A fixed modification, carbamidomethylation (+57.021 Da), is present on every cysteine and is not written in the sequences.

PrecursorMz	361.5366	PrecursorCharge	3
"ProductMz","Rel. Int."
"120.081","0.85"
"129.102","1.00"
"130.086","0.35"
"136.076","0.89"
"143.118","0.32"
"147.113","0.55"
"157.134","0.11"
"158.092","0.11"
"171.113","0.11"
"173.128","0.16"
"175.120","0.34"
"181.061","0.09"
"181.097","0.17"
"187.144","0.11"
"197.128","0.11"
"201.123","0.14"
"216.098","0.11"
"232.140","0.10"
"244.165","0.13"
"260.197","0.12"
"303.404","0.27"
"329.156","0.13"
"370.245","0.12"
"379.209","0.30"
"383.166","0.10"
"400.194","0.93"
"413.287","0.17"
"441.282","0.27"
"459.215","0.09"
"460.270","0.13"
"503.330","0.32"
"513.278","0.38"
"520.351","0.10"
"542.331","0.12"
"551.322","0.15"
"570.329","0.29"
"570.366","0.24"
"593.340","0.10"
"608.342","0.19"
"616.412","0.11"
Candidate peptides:
1. YSDTLSLRK, 75%
Peak labels:
* 147.113 = y1
* 503.330 = y4
* 616.412 = y5
* 460.270 = y8++
* 129.102 = y1-H2O
* 130.086 = y1-NH3
* 136.076 = imm. Y

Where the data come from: The proteins were cleaved with trypsin. Fragmentation mode: HCD.